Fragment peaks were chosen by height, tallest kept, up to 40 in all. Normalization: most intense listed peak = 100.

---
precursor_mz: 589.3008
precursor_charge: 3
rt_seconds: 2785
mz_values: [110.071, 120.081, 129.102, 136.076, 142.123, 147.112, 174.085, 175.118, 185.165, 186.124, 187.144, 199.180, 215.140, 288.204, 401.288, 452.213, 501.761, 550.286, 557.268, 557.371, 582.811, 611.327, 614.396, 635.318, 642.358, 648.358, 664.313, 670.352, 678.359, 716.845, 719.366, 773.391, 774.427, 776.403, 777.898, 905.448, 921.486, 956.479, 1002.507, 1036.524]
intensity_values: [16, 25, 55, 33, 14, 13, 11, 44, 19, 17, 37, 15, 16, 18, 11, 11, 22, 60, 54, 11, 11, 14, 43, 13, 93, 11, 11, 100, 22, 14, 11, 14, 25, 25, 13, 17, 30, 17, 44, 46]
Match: LTNSEGKDFC[Carbamidomethyl]GGVIIR
Posterior probability: 99%
Elemental formula: C75H124N22O25S | Monoisotopic mass: 1764.8829 Da | Mass error: -1.3 ppm | Intensity explained: 32% | Bond coverage: 12 of 15 | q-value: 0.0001 | Source protein: Vitamin K-dependent protein Z (PROZ, P22891) | Location: 194-209 | Precursor neutral mass: 1764.881 Da
Assignments:
1036.524,y9
175.118,y1
614.396,y6
187.144,a2
921.486,y8
774.427,y7
120.081,F immonium
288.204,y2
215.140,b2
611.327,y11++
557.371,y5
719.366,y13++
582.811,y10++
401.288,y3

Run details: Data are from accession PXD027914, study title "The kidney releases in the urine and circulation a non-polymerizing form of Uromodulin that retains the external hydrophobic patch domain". Source organism: Homo sapiens. Sample conditions: material: urine; method: Orbitrap Exploris 480, FAIMS 3 compensation voltages, 180 min gradient. Proteins were proteolysed with trypsin. Fragmentation method: HCD.